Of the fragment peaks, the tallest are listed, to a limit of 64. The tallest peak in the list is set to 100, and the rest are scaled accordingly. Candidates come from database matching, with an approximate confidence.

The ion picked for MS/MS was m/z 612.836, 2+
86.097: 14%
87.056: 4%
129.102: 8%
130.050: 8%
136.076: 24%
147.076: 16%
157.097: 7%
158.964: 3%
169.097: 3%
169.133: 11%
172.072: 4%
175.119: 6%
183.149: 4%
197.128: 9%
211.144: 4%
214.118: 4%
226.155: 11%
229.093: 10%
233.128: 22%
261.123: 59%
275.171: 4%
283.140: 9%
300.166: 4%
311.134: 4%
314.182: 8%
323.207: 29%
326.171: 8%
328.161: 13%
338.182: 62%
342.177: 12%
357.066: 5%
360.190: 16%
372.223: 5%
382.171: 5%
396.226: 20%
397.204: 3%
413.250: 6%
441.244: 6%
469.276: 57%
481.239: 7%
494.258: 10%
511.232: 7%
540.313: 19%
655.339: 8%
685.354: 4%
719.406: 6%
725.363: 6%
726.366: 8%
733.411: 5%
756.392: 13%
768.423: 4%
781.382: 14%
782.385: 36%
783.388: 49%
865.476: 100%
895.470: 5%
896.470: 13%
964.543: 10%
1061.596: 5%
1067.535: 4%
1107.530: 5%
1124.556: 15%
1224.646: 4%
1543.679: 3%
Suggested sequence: YPVPLDAPPKQ, confident, 99%
Modified residues: none
Elemental formula: C58H89N13O16
Theoretical neutral mass: 1223.6550 Da
Matched intensity: 57%
Source protein: Beta propeller domain containing protein (NVIE_002220, A0A060HML7)
Position in protein: 756-766
Taxon: Nitrososphaera viennensis
Identified fragments:
y1: 147.076
y2: 275.171
y3: 372.223
y4: 469.276
y5: 540.313
y6: 655.339
y7: 768.423
y8: 865.476
y9: 964.543
y10: 1061.596
b2: 261.123
b3: 360.190
b6: 685.354
b7: 756.392
y1-NH3: 130.050
b3-H2O: 342.177
a2: 233.128
int(AP): 169.097
int(PV-CO): 169.133
int(PL-CO): 183.149
int(PV): 197.128
int(PL): 211.144
int(PK): 226.155
int(PPK): 323.207
int(PLD): 326.171
int(PLDA): 397.204
int(PLDAP): 494.258
imm. L/I: 86.097
imm. Y: 136.076

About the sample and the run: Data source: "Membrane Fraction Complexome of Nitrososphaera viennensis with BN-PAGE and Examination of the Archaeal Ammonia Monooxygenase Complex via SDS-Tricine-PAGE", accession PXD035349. Sample: Nitrososphaera viennensis EN76. Conditions of this sample: strain: EN76; material: membrane fraction; medium: freshwater medium with ammonium chloride and pyruvate; setting: continuous bioreactor culture; extract: n-dodecyl-beta-D-maltoside solubilised membrane proteins, gel bands. Enzyme used for proteolysis: trypsin. The instrument used was Q Exactive HF. Fragments with a clear isotope pattern were recalculated as singly charged ions.